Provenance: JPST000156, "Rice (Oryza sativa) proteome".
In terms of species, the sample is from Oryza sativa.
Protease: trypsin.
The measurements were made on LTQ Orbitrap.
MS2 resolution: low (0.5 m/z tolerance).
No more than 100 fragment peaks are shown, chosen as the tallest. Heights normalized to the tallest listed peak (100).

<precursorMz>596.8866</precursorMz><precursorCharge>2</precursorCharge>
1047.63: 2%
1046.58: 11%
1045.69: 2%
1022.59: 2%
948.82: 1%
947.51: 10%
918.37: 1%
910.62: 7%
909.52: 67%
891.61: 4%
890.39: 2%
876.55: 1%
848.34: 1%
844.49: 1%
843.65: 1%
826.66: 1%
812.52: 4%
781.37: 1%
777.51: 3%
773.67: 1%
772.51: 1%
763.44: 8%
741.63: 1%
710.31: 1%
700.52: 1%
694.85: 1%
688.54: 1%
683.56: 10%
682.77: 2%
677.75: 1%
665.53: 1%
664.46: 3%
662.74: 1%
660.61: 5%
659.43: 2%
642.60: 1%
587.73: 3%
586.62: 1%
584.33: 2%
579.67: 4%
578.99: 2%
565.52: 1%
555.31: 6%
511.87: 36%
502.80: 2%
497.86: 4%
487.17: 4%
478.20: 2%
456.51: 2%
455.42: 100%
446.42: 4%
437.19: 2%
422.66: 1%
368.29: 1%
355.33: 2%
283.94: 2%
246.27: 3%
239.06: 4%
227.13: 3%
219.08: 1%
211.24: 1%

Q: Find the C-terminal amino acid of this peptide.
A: Lysine, i.e. K.

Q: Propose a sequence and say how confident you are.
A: {"GLLPEKPIVVK": 0.99}

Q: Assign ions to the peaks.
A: 246.27 (y_2) | 455.42 (y_8++) | 511.87 (y_9++) | 555.31 (y_5) | 587.73 (precursor-H2O++) | 683.56 (y_6) | 812.52 (y_7) | 891.61 (y_8-H2O) | 909.52 (y_8) | 910.62 (y_8 13C) | 947.51 (b_9) | 1022.59 (y_9) | 1046.58 (b_10) | 1047.63 (b_10 13C)

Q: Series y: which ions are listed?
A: y2, y5, y6, y7, y8 and y9.